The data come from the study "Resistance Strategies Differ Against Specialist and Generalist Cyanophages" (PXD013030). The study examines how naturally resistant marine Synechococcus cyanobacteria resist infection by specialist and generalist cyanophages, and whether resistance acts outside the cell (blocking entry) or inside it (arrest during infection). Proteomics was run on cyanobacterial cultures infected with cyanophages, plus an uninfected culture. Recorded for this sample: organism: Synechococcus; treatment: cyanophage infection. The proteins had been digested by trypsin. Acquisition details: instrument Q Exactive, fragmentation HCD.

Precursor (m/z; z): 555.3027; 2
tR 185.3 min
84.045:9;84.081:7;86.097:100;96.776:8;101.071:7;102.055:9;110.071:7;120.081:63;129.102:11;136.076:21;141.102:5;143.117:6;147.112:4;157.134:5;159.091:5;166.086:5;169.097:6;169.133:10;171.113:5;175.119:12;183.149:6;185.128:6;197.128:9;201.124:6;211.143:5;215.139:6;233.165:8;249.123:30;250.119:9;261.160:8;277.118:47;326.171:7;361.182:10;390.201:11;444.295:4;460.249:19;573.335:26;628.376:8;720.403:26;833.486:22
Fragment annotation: {"361.182": "y3+", "460.249": "y4+", "573.335": "y5+", "720.403": "y6+", "833.486": "y7+", "277.118": "b2+", "390.201": "b3+", "249.123": "a2+", "233.165": "internal-LF-CO", "261.160": "internal-LF", "84.045": "imm(E-H2O)", "86.097": "imm(L/I)", "102.055": "imm(E)", "120.081": "imm(F)"}
Interpretation: FELFIVGRE
Estimated confidence: high, 99%
Modifications: none
Molecular formula: C53H80N12O14
Share of listed intensity explained: 67%
Cleavages seen: 5 of 8
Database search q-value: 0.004
Precursor neutral mass: 1108.591 Da
Order taken from the database: F1-E2, G7-E9